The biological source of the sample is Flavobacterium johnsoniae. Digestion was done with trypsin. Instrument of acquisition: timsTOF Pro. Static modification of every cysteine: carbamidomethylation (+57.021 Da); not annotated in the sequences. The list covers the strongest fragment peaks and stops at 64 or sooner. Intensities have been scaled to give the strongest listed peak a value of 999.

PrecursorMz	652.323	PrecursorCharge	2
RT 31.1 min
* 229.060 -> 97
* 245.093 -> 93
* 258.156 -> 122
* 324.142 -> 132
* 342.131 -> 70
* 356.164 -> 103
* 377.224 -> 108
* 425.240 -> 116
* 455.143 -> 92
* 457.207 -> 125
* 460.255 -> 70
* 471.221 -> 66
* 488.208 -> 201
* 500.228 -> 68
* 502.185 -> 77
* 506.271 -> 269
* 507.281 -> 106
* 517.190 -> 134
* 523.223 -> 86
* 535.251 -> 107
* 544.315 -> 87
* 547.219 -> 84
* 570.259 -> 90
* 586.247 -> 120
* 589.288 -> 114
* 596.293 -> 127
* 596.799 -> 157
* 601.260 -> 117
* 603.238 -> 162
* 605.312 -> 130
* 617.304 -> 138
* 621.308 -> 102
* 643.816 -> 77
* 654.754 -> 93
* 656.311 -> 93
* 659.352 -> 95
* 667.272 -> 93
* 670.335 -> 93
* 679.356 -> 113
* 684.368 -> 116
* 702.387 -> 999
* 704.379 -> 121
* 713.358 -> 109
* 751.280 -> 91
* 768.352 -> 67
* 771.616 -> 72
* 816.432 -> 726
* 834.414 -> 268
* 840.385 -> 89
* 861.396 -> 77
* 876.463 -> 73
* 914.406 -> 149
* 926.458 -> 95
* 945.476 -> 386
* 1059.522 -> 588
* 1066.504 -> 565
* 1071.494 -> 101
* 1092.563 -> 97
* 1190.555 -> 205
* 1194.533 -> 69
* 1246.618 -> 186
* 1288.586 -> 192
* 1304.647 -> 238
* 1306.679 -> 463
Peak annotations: y3 at 377.224; y4 at 506.271; y6 at 702.387; y7 at 816.432; y8 at 945.476; y9 at 1059.522; y10 at 1190.555; y6-H2O at 684.368; p-NH3(2+) at 643.816; PVEV internal at 425.240
Peptide candidates:
#1 IMNENPVEVMK (0.99)
Molecular formula: C55H94N14O18S2
Calculated monoisotopic mass: 1302.6312 Da
Explained intensity: 34%
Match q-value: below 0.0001
Protein match: Fructokinase (SAMN05444388_11218, A0A1M5TS13)
Residues: 259-269
Organism: Flavobacterium johnsoniae
Neutral mass: 1302.631 Da
Order taken from the database: P6-V7, V9-K11